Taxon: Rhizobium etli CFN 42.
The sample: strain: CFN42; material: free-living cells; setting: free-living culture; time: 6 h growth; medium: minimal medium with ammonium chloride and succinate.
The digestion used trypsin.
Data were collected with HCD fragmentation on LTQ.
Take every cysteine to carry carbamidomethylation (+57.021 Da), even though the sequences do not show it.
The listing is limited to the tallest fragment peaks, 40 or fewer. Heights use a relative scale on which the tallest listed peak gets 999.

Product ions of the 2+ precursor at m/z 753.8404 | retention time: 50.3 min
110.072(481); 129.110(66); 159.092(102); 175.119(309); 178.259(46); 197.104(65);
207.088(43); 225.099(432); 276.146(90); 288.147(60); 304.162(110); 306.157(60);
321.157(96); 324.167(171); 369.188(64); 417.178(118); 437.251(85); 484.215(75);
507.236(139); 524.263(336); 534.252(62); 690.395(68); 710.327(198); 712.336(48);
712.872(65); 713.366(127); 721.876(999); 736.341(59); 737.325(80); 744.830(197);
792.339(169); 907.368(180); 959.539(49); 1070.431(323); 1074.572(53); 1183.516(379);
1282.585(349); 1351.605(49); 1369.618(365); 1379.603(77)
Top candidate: HSVLYDQ[Deamidated]ETEER
Reliability: 98%
Modifications: deamidation on Q7; Elemental formula: C63H95N17O26; Monoisotopic mass: 1505.6634 Da; Precursor mass error: +1.9 ppm; Explained intensity: 56%; Bond coverage: 9 of 11; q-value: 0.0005; Protein: 2-oxoglutarate dehydrogenase E1 component (sucA, Q2K3F2); Precursor neutral mass: 1505.666 Da; Stretches of unproven order: Q7-E8, T9-E10
Peak identities: 175.119 = y1 | 304.162 = y2 | 534.252 = y4 | 792.339 = y6 | 907.368 = y7 | 1070.431 = y8 | 1183.516 = y9 | 1282.585 = y10 | 1369.618 = y11 | 225.099 = b2 | 324.167 = b3 | 437.251 = b4 | 1351.605 = y11-H2O | 207.088 = b2-H2O | 306.157 = b3-H2O | 197.104 = a2 | 744.830 = precursor-H2O²⁺ | 110.072 = imm. H